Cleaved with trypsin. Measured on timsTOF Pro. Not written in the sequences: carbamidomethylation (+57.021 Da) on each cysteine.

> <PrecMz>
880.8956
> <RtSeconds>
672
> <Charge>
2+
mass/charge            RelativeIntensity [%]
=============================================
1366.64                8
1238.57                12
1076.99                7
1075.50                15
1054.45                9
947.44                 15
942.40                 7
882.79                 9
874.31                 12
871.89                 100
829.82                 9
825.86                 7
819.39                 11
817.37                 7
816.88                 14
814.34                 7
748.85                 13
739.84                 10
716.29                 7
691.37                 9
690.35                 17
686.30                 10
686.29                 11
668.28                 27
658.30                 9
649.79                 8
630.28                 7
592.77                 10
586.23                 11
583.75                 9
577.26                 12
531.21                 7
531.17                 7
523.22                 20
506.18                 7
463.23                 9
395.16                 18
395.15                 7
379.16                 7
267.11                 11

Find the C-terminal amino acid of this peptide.
K (lysine).

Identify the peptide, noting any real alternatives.
1) EHQQYQQELNQMGK 99%

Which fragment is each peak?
{"b2": 267.11, "b3": 395.16, "y4": 463.23, "b4": 523.22, "y5": 577.26, "b9-H2O++": 583.75, "b9++": 592.77, "b10++": 649.79, "b5-H2O": 668.28, "b5": 686.29, "y6": 690.35, "b6": 814.34, "y7": 819.39, "precursor-H2O++": 871.89, "b7": 942.40, "y8": 947.44, "y9": 1075.50, "y10": 1238.57, "y11": 1366.64}

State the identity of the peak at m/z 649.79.
The signal at m/z 649.79 is annotated b10++: the first 10 residues (EHQQYQQELN), charge 2+.

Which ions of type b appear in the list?
b2, b3, b4, b5, b6, b7, b9 and b10.

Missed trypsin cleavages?
No missed cleavages.